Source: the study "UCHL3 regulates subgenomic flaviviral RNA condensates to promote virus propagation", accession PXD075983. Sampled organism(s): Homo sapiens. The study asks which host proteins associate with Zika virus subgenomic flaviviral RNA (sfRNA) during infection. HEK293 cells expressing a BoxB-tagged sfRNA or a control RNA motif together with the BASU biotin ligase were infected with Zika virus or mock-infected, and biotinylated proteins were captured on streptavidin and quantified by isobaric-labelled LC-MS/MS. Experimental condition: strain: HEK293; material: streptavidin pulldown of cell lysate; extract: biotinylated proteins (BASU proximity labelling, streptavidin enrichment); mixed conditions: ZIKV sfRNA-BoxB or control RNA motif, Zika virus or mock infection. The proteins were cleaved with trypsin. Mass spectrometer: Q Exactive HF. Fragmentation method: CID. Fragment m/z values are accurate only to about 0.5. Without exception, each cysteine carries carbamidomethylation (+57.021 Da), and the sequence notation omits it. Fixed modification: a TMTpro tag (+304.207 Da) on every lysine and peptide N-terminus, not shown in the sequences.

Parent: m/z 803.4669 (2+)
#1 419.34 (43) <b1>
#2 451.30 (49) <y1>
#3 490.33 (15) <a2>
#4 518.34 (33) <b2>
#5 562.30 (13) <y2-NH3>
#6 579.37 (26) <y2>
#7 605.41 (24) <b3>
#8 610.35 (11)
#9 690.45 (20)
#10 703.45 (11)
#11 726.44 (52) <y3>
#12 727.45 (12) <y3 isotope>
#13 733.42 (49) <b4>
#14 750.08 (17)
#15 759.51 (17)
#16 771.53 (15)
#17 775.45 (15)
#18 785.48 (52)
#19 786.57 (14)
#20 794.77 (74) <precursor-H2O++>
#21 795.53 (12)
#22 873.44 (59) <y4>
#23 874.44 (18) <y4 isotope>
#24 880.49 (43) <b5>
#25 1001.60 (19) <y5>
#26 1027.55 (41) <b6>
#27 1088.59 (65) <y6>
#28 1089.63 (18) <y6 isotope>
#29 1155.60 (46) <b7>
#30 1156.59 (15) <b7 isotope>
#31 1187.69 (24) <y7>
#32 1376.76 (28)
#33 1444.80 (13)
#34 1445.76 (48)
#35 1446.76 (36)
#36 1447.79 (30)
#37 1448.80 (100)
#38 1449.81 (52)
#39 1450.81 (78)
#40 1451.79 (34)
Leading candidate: NVSQFFQK
Probability: 0.99
Alternatives: -
Mods: only the fixed ones
Monoisotopic mass: 1604.9172 Da
Precursor mass error: +1.3 ppm
Share of listed intensity explained: 55%
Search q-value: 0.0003
Protein match: Serine/threonine-protein kinase RIO3 (RIOK3, O14730)
Location: 445-452